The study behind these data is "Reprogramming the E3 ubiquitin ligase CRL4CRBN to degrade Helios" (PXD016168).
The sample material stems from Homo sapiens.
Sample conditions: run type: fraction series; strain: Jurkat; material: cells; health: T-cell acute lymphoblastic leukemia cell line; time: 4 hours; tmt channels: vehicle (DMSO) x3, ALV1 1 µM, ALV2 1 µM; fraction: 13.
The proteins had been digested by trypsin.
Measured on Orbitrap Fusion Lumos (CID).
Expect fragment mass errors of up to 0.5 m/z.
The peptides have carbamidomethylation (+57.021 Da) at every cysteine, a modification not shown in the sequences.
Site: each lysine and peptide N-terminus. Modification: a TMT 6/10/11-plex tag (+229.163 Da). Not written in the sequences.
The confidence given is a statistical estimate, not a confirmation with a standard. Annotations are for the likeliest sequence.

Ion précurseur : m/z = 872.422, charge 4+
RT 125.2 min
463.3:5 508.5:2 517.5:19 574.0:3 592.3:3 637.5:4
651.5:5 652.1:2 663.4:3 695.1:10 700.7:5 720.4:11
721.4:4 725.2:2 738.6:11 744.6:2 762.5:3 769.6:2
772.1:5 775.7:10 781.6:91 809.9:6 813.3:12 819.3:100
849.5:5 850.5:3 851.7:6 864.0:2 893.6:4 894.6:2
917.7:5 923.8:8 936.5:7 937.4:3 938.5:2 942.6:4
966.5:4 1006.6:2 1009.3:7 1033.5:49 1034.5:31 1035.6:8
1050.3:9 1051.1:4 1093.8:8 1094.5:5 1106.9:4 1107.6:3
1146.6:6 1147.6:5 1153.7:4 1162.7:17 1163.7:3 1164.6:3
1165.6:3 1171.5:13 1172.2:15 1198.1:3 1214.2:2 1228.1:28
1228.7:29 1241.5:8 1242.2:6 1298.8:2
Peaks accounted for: 463.3 = y5, 592.3 = y6, 663.4 = y7, 720.4 = y8, 849.5 = y9, 936.5 = y10, 1033.5 = y11, 517.5 = y11++, 923.8 = y18++, 762.5 = b5, 893.6 = b6, 1006.6 = b7, 1171.5 = b19++, 1228.1 = b20++, 695.1 = b11++ or y14++, 1050.3 = y20++ or b17++, 1093.8 = y21++ or b8, 721.4 = y8 isotope, 850.5 = y9 isotope, 894.6 = b6 isotope, 937.4 = y10 isotope, 1034.5 = y11 isotope
Putative peptide: TSPCSMISAHSPRPLSCLELPSEGAEGSGSR
Confidence: almost certain
Modified residues: only the fixed ones
Formula: C140[13C]4H237N42[15N]O51S3
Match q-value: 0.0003
Protein's organism: Homo sapiens
Observed mass: 3485.659 Da
Residues the ladder does not order: T1-S5, S8-R13, P14-E19, G27-R31